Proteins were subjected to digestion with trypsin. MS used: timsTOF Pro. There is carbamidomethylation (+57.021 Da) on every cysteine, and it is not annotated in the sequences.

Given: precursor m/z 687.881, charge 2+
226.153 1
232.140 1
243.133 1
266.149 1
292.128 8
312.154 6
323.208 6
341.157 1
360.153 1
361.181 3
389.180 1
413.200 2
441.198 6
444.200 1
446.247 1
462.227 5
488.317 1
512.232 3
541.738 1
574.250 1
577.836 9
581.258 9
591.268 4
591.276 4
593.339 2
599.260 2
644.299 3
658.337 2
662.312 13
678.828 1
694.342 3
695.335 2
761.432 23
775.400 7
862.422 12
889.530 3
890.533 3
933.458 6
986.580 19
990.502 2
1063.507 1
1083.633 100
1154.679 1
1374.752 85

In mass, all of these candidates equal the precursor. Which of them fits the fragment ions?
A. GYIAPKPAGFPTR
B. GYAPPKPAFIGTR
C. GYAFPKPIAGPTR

B. Ion types: b and y; matched: 2 for A, 9 for B and 4 for C.

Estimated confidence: 0.99
Interpreted peaks: 266.149 internal-APP, 292.128 b3, 323.208 internal-PPK, 389.180 b4, 577.836 y11(2+), 593.339 y5, 694.342 b7-NH3, 761.432 y7, 889.530 y8, 890.533 y8+i, 986.580 y9, 1083.633 y10, 1154.679 y11, 1374.752 precursor